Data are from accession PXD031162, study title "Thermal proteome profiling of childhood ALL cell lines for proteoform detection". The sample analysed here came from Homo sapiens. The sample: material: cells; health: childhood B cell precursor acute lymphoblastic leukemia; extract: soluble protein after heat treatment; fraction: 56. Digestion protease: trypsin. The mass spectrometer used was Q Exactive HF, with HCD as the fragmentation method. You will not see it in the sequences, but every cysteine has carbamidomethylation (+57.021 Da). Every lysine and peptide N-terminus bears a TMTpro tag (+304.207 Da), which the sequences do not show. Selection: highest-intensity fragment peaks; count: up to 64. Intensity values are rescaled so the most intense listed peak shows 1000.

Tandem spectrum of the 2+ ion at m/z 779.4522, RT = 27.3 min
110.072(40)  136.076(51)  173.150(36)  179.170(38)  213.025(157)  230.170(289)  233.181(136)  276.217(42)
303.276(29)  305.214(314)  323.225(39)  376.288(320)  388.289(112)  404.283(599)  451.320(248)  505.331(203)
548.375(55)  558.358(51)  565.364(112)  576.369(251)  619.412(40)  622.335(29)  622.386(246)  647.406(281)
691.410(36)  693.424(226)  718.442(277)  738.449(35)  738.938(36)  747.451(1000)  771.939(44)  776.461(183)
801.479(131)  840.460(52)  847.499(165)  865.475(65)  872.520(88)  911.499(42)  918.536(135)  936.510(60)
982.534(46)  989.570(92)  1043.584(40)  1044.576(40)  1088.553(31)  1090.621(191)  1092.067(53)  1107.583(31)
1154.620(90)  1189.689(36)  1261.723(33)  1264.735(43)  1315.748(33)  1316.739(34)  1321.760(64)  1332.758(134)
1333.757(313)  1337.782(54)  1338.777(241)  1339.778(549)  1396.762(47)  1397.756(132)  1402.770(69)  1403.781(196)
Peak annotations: 451.320 [y1 +K]; 565.364 [y2 +N]; 622.386 [y3 +G]; 693.424 [y4 +A]; 840.460 [y5 +M(ox)]; 911.499 [y6 +A]; 982.534 [y7 +A]; 1154.620 [y9 +TA]; 404.283 [b1 +V]; 505.331 [b2 +T]; 576.369 [b3 +A]; 647.406 [b4 +A]; 718.442 [b5 +A]; 865.475 [b6 +M(ox)]; 936.510 [b7 +A]; 1107.583 [b9 +GN]; 776.461 [y5-CH4SO]; 847.499 [y6-CH4SO]; 918.536 [y7-CH4SO]; 989.570 [y8-CH4SO]; 1090.621 [y9-CH4SO]; 558.358 [b3-H2O]; 801.479 [b6-CH4SO]; 872.520 [b7-CH4SO]; 1043.584 [b9-CH4SO]; 376.288 [a1]; 548.375 [a3]; 619.412 [a4]; 747.451 [p-CH4SO++]; 305.214 [cleaved tag]
Match: VTAAAM(ox)AGNK [very high, 99%]
Mods: oxidation on M6; Chemical formula: C54[13C]14H118N14[15N]4O20S; Theoretical neutral mass: 1556.8842 Da; Intensity explained: 63%; Backbone bonds with an ion: 9 of 9; From protein: Nucleoprotein TPR (TPR, P12270); Measured neutral mass: 1556.890 Da; Stretches of unproven order: none